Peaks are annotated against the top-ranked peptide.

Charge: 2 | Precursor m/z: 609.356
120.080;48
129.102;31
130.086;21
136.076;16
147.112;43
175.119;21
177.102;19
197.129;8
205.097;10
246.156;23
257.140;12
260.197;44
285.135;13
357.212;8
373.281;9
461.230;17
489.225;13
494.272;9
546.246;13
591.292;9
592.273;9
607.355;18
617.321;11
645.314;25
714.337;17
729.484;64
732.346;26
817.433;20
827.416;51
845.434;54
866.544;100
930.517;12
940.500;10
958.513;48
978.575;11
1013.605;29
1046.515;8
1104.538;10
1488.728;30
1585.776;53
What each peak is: imm. F = 120.080 | y1-H2O = 129.102 | y1-NH3 = 130.086 | y1 = 147.112 | a2 = 177.102 | b2 = 205.097 | internal-FH-CO = 257.140 | y2 = 260.197 | internal-FH = 285.135 | internal-GVSL = 357.212 | y3 = 373.281 | a4 = 461.230 | b4 = 489.225 | b5 = 546.246 | a6 = 617.321 | b6 = 645.314 | b7-H2O = 714.337 | y7 = 729.484 | b7 = 732.346 | a8 = 817.433 | b8-H2O = 827.416 | b8 = 845.434 | y8 = 866.544 | a9 = 930.517 | b9-H2O = 940.500 | b9 = 958.513 | y9 = 1013.605
Top hit: GFFHGVSLILK
Match confidence: 99%
Other possibilities: none
PTMs: none
Share of listed intensity explained: 77%
Bond coverage: 9 of 10
From protein: Citrate transport protein (g.42918, A0A1B6GPJ7)
Precursor neutral mass: 1216.697 Da
Residues whose order the peaks leave open: G1-F2

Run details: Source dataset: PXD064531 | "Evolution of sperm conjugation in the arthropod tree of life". Conditions of this sample: organism: Cuerna striata; material: spermatostyles (pooled from several males); extract: SDS-PAGE gel slice, in-gel tryptic digest; fraction: gel slice 4. For digestion, trypsin was used. Recorded on Orbitrap Fusion Lumos.